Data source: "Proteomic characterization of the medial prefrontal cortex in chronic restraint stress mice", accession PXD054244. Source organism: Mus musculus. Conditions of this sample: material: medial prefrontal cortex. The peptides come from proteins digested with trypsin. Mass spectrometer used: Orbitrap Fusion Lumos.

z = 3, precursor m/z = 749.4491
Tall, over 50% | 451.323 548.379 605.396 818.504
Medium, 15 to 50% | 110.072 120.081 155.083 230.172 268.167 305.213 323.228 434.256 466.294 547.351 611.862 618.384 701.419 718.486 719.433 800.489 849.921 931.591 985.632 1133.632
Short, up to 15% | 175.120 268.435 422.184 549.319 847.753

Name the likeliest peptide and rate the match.
(+304.21)-ELATVLSDQPGLLGPK(+304.21) - 0.99

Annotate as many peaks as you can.
605.396 = y3, 548.379 = y2, 818.504 = b5, 451.323 = y1, 719.433 = b4, 618.384 = b3, 701.419 = b4-H2O, 155.083 = PG internal, 268.167 = PGL internal, 547.351 = b2, 931.591 = b6, 718.486 = y4, 1133.632 = b8, 800.489 = b5-H2O, 434.256 = b1, 985.632 = y7